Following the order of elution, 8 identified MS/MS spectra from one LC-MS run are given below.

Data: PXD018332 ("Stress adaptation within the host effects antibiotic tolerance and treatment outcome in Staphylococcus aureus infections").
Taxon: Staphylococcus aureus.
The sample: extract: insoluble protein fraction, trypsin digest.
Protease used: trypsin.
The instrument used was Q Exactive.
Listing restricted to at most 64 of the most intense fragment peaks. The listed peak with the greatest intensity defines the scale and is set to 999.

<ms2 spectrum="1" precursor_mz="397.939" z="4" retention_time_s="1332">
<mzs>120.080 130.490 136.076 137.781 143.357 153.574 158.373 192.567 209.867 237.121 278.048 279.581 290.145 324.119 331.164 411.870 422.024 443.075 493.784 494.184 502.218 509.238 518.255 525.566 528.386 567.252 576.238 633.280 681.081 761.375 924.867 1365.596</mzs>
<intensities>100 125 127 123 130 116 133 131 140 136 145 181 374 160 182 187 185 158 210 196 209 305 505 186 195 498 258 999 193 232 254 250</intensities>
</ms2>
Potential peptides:
1. GVHSADFNKDDIDR - 90%
Calculated mass: 1587.7277 Da
Intensity explained: 37%
Order not shown by the fragments: G1-D6, F7-N8, D11-I12, D13-R14
Assigned peaks: 633.28 is y5, 518.26 is y4, 567.25 is b6, 290.15 is y2, 761.38 is y6, 120.08 is imm F

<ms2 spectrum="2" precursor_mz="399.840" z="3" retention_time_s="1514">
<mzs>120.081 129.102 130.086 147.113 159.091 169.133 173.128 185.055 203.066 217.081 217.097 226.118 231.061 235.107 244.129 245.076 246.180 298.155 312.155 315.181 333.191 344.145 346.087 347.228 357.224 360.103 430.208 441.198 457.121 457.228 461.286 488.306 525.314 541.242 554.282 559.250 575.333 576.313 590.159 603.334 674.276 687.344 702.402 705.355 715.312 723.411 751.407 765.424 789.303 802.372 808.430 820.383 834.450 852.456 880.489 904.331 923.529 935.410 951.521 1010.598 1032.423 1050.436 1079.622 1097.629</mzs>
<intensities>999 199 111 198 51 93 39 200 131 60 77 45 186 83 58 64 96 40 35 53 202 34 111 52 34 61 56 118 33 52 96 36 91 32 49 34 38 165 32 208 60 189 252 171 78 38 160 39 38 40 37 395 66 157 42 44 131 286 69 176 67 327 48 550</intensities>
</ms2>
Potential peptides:
1. FDDDEDKWK - 99%
Calculated mass: 1196.4986 Da
Intensity explained: 56%
Order not shown by the fragments: none
Assigned peaks: 120.08 is imm F, 820.38 is y6, 1050.44 is y8, 935.41 is y7, 333.19 is y2, 129.10 is y1-H2O, 147.11 is y1, 687.34 is y5-H2O, 231.06 is internal DD, 705.36 is y5, 576.31 is y4, 203.07 is internal DD-CO, 346.09 is internal DDD, 130.09 is y1-NH3, 461.29 is y3, 235.11 is a2, 1032.42 is y8-H2O, 245.08 is internal DE, 360.10 is internal DDE, 217.08 is internal DE-CO, 244.13 is internal DK, 430.21 is internal DKW, 315.18 is y2-H2O, 159.09 is imm W, 802.37 is y6-H2O, 559.25 is internal EDKW

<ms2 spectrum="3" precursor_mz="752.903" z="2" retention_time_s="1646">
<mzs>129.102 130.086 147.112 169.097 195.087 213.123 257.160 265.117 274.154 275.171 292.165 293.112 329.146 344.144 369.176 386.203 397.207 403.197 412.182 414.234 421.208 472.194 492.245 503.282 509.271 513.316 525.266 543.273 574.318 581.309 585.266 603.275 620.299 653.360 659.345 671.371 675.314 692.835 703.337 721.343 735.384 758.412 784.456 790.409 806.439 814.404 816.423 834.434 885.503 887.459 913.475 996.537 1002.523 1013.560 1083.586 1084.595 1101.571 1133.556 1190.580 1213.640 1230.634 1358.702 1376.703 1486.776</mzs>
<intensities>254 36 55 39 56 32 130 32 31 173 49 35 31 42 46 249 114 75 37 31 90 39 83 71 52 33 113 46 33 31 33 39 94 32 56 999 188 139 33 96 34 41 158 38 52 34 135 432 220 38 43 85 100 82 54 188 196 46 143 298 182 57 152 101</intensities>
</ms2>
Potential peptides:
1. KYEAQTIPAVEQK - 99%
Calculated mass: 1503.7933 Da
Intensity explained: 78%
Order not shown by the fragments: V10-E11
Assigned peaks: 671.37 is y6, 834.43 is b7, 1213.64 is y11, 129.10 is y1-H2O, 386.20 is y3-H2O, 885.50 is y8, 1084.60 is y10, 1230.63 is b11, 275.17 is y2, 784.46 is y7, 1376.70 is y12, 816.42 is b7-H2O, 257.16 is y2-H2O, 397.21 is internal PAVE, 525.27 is internal PAVEQ, 1002.52 is b9, 721.34 is b6, 620.30 is b5, 421.21 is b3, 996.54 is y9-NH3, 492.25 is b4, 1013.56 is y9, 403.20 is b3-H2O, 503.28 is y4, 1358.70 is b12, 147.11 is y1, 1083.59 is b10-H2O, 806.44 is a7, 292.17 is b2, 913.48 is b8-H2O, 603.28 is b5-NH3, 169.10 is internal PA, 130.09 is y1-NH3, 293.11 is internal YE, 574.32 is y5, 703.34 is b6-H2O, 653.36 is y6-H2O, 265.12 is internal YE-CO, 329.15 is internal EAQ, 274.15 is b2-H2O, 414.23 is internal AQTI

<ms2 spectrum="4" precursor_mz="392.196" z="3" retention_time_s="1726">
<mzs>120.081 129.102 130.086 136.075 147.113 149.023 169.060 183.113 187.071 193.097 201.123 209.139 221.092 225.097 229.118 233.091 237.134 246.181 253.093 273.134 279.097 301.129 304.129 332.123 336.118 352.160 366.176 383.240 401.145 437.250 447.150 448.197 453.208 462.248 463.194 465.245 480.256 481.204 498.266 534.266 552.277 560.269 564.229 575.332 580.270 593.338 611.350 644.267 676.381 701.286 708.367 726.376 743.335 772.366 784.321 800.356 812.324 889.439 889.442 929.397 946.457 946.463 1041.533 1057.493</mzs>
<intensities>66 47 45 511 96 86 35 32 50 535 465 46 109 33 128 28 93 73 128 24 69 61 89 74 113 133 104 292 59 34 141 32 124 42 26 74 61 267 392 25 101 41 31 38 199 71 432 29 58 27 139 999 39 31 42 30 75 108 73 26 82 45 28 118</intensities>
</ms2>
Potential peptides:
1. VEGYDLDHVK - 99%
Calculated mass: 1173.5666 Da
Intensity explained: 76%
Order not shown by the fragments: V1-E2
Assigned peaks: 726.38 is y6, 193.10 is internal GY-CO, 136.08 is imm Y, 201.12 is a2, 611.35 is y5, 498.27 is y4, 383.24 is y3, 481.20 is internal DLDH, 708.37 is y6-H2O, 352.16 is internal DHV, 229.12 is b2, 253.09 is internal DH, 1057.49 is y9-H2O, 336.12 is internal GYD, 221.09 is internal GY, 366.18 is internal LDH, 147.11 is y1, 237.13 is internal HV, 465.25 is internal LDHV, 246.18 is y2, 889.44 is y7, 593.34 is y5-H2O, 279.10 is internal YD, 480.26 is y4-H2O, 187.07 is internal EG, 129.10 is y1-H2O, 209.14 is internal HV-CO, 946.46 is y8, 130.09 is y1-NH3, 169.06 is internal EG-H2O, 225.10 is internal DH-CO, 564.23 is b5, 929.40 is b8

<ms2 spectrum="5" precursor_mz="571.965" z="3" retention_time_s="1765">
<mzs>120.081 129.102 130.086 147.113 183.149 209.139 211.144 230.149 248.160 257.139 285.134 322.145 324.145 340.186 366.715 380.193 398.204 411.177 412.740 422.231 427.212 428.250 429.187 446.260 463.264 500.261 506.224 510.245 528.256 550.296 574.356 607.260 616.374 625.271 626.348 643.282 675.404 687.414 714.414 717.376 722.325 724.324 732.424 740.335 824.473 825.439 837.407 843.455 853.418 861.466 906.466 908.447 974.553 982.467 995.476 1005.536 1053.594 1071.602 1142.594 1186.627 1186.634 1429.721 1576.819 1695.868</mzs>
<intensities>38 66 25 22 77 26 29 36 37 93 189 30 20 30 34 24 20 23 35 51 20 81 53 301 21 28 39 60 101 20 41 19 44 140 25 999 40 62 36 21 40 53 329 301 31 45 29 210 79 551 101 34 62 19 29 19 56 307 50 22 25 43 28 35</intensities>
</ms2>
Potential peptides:
1. HFGSVDPIEGTKPTTK - 99%
Calculated mass: 1712.8733 Da
Intensity explained: 85%
Order not shown by the fragments: G3-S4, P13-T14
Assigned peaks: 643.28 is b6, 861.47 is y8, 732.42 is y7, 1071.60 is y10, 446.26 is y4, 740.34 is b7, 843.46 is y8-H2O, 285.13 is b2, 625.27 is b6-H2O, 528.26 is b5, 257.14 is a2, 428.25 is y4-H2O, 853.42 is b8, 183.15 is internal PI-CO, 129.10 is y1-H2O, 974.55 is y9, 510.25 is b5-H2O, 1053.59 is y10-H2O, 429.19 is b4, 422.23 is y8-H2O^2, 574.36 is y5, 722.33 is b7-H2O, 675.40 is y6, 120.08 is imm F, 248.16 is y2, 714.41 is y7-H2O, 230.15 is y2-H2O, 366.72 is y7^2, 322.15 is b6^2, 340.19 is internal PIE, 211.14 is internal PI, 1576.82 is y15, 500.26 is a5, 1186.63 is y11, 130.09 is y1-NH3, 626.35 is internal PIEGTK, 411.18 is b4-H2O, 147.11 is y1, 427.21 is b8^2, 324.15 is b3-H2O, 982.47 is b9

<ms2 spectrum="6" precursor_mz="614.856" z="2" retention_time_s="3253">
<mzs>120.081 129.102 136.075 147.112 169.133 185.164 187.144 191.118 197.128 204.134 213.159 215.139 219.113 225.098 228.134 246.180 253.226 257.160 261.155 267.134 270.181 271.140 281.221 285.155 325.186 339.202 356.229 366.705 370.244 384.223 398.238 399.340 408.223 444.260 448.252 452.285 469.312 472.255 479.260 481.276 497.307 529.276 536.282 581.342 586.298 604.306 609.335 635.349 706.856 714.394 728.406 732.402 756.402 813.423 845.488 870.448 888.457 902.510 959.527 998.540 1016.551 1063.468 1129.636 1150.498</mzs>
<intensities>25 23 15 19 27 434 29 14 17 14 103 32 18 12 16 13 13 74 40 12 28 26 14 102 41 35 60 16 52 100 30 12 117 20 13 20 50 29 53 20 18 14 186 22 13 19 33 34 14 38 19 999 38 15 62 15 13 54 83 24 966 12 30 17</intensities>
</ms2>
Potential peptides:
1. VIGGGLPVGAFGGK - 99%
Calculated mass: 1227.6976 Da
Intensity explained: 84%
Order not shown by the fragments: none
Assigned peaks: 732.40 is y8, 1016.55 is y12, 185.16 is a2, 536.28 is y6, 408.22 is y4, 213.16 is b2, 285.16 is internal IGGG, 384.22 is b5, 959.53 is y11, 845.49 is y9, 356.23 is a5, 902.51 is y10, 479.26 is y5, 469.31 is a6, 325.19 is internal GGLP, 261.16 is y3, 635.35 is y7, 1129.64 is y13, 472.26 is internal PVGAF, 270.18 is b3, 169.13 is internal PV-CO, 120.08 is imm F, 129.10 is y1-H2O, 147.11 is y1, 219.11 is internal AF, 497.31 is b6, 197.13 is internal PV, 366.71 is y8^2, 228.13 is internal IGG, 191.12 is internal AF-CO, 204.13 is y2, 529.28 is internal PVGAFG

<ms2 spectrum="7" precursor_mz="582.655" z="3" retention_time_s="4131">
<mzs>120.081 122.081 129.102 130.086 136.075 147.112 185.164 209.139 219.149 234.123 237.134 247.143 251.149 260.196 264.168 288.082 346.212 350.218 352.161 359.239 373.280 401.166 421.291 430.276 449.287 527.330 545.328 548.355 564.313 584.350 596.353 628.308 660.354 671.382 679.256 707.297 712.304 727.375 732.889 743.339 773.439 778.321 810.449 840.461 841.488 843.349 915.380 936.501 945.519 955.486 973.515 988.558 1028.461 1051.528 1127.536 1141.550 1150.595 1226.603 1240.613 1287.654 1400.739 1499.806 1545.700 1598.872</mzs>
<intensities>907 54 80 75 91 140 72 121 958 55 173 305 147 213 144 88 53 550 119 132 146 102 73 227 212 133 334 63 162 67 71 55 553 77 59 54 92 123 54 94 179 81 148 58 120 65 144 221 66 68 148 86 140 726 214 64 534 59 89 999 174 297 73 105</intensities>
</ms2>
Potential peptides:
1. FVVIHVDYIDGDILK - 99%
Calculated mass: 1744.9400 Da
Intensity explained: 75%
Order not shown by the fragments: G11-D12
Assigned peaks: 1287.65 is y11, 219.15 is a2, 120.08 is imm F, 1051.53 is y9, 660.35 is y6, 350.22 is internal VIH, 1150.60 is y10, 545.33 is y5, 247.14 is b2, 1499.81 is y13, 936.50 is y8, 260.20 is y2, 449.29 is internal VVIH, 773.44 is y7, 1400.74 is y12, 237.13 is internal HV, 973.52 is b8, 810.45 is b7, 251.15 is internal IH, 373.28 is y3, 147.11 is y1, 209.14 is internal HV-CO, 352.16 is internal HVD, 1598.87 is y14, 401.17 is internal IDGD, 136.08 is imm Y, 288.08 is internal DGD, 129.10 is y1-H2O, 130.09 is y1-NH3, 596.35 is b5, 945.52 is a8, 346.21 is b3

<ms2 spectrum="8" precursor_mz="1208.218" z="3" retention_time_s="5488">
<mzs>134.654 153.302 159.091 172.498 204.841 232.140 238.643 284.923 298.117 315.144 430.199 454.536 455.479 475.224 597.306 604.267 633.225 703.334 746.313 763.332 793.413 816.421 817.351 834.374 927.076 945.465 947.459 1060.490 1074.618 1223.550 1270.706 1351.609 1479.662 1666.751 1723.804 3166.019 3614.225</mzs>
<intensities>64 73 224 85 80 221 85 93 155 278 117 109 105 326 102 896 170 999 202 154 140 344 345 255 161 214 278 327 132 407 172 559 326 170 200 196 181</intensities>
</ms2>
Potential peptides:
1. QWGYDLALSEFGDQVFTWQQYDEIVENEGR - 90%
Calculated mass: 3621.6325 Da
Intensity explained: 75%
Order not shown by the fragments: Q1-W2, G3-L6, S9-W18, N27-E28, G29-R30
Assigned peaks: 703.33 is y6, 604.27 is y5, 1351.61 is y11, 1223.55 is y10, 817.35 is b7-NH3, 816.42 is y7, 1060.49 is y9, 1479.66 is y12, 475.22 is y4, 315.14 is b2, 947.46 is b8, 834.37 is b7, 159.09 is imm W, 232.14 is y2, 945.47 is y8, 746.31 is b6-NH3, 633.23 is b5-NH3, 298.12 is b2-NH3, 763.33 is b6